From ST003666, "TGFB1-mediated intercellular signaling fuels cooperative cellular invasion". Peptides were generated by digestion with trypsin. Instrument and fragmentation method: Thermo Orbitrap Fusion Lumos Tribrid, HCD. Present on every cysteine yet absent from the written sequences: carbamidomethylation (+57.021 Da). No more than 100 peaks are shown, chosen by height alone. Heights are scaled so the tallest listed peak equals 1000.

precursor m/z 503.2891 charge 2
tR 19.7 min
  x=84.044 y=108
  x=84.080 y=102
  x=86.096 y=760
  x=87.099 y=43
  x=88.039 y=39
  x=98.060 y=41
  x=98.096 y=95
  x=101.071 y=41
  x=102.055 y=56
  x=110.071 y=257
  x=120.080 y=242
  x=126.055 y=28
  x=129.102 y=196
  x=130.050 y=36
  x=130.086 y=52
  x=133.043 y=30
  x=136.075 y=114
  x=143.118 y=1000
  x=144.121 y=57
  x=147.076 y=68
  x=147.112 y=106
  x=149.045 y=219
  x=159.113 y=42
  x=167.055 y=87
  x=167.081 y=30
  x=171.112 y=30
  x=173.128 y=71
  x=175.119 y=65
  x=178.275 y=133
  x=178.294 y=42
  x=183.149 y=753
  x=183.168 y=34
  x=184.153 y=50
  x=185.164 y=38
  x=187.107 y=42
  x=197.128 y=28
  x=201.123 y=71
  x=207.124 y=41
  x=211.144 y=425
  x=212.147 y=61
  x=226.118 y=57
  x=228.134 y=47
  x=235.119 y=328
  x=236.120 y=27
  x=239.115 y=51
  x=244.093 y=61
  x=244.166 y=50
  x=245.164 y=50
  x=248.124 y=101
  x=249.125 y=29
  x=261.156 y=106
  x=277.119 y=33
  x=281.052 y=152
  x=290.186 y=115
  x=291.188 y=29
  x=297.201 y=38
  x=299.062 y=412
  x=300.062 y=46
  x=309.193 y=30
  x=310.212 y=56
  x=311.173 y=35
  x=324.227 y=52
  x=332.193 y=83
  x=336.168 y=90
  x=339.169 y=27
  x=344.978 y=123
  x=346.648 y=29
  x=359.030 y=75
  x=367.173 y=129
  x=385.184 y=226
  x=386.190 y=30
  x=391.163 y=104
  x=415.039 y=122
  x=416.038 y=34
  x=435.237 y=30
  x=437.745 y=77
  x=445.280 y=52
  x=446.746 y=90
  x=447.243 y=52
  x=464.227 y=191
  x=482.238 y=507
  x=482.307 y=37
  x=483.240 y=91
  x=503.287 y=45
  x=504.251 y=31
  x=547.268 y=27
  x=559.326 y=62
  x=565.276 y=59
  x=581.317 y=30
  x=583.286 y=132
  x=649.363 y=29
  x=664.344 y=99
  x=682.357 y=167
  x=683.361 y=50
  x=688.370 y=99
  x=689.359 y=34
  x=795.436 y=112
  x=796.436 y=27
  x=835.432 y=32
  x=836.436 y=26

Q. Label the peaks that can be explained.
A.
y1	147.076
y2	248.124
y3	385.184
y4	482.238
y5	583.286
y6	682.357
y7	795.436
y8(2+)	446.746
b2	211.144
b3	324.227
y1-NH3	130.050
y3-H2O	367.173
y4-H2O	464.227
y5-H2O	565.276
y6-H2O	664.344
y8-H2O(2+)	437.745
a2	183.149
p(2+)	503.287
int VT-CO	173.128
int VT	201.123
int PH-CO	207.124
int PH	235.119
int HT	239.115
int PLV	310.212
int TPH	336.168
int VTPH	435.237
immonium Q-NH3	84.044
immonium L/I	86.096
immonium Q	101.071
immonium H	110.071
immonium L/I iso1	87.099
a2 iso1	184.153
b2 iso1	212.147
int PH iso1	236.120
y2 iso1	249.125
y3 iso1	386.190
y4 iso1	483.240
y6 iso1	683.361
y7 iso1	796.436

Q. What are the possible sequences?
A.
1) LPLVTPHTQ (very high)

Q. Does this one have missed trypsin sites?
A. Zero.

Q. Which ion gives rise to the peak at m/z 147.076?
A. It is y1 at m/z 147.076: the last residue (Q), charge 1+.